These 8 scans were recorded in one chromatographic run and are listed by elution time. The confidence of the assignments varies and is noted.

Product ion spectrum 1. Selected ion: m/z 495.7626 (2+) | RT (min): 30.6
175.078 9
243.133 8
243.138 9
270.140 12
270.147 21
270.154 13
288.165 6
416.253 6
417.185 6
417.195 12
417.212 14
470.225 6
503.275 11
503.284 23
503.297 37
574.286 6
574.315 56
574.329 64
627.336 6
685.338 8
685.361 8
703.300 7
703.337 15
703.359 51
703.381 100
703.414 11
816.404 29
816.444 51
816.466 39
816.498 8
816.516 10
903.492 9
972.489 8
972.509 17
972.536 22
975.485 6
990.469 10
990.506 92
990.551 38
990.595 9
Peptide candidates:
  SSLEASLQR, probability 98%
Theoretical neutral mass: 989.5142 Da; Bond coverage: 6 of 8
Peak identities:
270.147,b3-H2O
417.195,b4
470.225,b5-H2O
503.297,y4
574.329,y5
685.361,y6-H2O
703.381,y6
816.404,b8
816.466,y7
903.492,y8

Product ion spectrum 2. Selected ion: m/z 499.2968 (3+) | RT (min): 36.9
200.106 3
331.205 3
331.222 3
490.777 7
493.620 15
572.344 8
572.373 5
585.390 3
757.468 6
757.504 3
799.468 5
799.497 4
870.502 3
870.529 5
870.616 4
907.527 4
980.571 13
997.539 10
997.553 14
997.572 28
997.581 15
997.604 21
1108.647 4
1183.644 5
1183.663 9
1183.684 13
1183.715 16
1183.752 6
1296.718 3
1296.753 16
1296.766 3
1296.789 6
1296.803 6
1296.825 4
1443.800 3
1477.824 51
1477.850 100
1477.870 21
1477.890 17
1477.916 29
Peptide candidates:
  WPKITLGAQLGRR, probability 30%
Peak identities:
331.222,y2
493.620,parent-NH3(3+)
870.529,y8
1108.647,b10

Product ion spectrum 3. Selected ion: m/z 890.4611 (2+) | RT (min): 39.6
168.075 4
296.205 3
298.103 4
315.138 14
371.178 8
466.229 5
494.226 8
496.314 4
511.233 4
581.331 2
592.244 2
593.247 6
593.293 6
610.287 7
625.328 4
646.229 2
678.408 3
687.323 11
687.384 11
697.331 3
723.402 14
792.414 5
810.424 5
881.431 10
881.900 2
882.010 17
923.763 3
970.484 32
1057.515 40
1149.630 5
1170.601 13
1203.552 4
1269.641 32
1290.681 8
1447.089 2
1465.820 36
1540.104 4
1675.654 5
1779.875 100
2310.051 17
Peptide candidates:
  QGEPVVISPSVPNEEAK, probability 90%
Theoretical neutral mass: 1778.9050 Da; Bond coverage: 4 of 16
Peak identities:
168.075,b2-H2O
298.103,b3-NH3
494.226,b5-NH3
496.314,internal PVVIS
593.293,b6-NH3
687.323,y6
723.402,b7
792.414,b8-H2O
810.424,b8
970.484,y9
1057.515,y10
1170.601,y11

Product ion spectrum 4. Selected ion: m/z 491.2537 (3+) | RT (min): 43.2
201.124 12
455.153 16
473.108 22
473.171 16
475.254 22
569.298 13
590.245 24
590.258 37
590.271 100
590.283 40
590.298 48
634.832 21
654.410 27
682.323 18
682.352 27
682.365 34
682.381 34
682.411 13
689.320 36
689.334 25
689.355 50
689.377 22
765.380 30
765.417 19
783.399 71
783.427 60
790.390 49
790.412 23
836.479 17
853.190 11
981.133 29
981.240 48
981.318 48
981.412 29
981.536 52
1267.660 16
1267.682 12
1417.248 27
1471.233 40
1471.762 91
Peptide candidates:
  GFGHIGITVDDVNK, probability 85%
Theoretical neutral mass: 1470.7467 Da; Bond coverage: 5 of 13
Peak identities:
475.254,y4
590.283,y5
682.365,b7
689.355,y6
765.417,b8-H2O
783.427,b8
790.390,y7
1267.660,y12
1471.762,parent

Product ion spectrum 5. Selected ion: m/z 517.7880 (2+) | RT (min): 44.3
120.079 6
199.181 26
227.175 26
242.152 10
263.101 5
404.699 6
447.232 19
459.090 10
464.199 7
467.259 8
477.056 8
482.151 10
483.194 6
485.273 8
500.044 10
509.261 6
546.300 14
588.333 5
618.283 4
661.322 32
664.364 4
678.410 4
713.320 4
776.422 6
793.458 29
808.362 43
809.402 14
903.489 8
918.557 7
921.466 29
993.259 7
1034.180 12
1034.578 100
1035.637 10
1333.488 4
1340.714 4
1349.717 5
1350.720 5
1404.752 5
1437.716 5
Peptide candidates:
  ILFDVANSR, probability 85%
Theoretical neutral mass: 1033.5556 Da; Bond coverage: 5 of 8
Peak identities:
120.079,immonium F
199.181,a2
227.175,b2
404.699,y7(2+)
447.232,y4
509.261,parent-NH3(2+)
546.300,y5
588.333,b5
661.322,y6
921.466,y8

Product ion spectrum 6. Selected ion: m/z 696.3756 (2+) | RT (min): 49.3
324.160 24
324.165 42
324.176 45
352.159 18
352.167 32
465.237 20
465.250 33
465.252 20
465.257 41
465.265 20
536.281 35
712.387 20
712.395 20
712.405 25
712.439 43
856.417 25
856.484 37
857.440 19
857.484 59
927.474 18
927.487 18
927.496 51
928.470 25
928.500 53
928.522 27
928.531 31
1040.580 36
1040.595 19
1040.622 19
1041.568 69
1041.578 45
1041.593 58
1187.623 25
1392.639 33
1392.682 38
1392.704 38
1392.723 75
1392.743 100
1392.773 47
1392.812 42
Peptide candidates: no reliable match

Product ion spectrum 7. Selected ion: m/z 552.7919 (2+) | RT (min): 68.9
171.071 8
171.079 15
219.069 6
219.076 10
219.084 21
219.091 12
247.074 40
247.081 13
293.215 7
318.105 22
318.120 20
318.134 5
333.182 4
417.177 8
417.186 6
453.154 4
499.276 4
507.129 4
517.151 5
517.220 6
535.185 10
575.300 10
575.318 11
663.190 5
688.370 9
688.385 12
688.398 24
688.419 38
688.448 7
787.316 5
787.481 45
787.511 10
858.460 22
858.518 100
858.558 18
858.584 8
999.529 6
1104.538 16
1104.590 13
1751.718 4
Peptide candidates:
  DMAVLELWK, probability 80%
Peak identities:
219.076,a2
247.074,b2
417.177,b4
575.318,y4
688.398,y5
787.481,y6
858.518,y7

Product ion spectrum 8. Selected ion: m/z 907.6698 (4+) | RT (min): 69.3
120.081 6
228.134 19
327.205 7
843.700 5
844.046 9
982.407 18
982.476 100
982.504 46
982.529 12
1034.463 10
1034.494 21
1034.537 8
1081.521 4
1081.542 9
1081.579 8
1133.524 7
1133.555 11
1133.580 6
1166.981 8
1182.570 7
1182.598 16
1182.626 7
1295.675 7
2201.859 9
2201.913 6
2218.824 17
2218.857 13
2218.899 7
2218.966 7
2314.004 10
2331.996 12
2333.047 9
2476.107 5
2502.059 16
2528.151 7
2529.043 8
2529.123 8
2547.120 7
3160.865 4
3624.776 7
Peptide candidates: no confident match

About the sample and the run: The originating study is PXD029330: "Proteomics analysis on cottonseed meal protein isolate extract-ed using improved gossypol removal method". The origin of the sample is Gossypium hirsutum. Cleavage enzyme: trypsin. Instrument: TripleTOF 6600.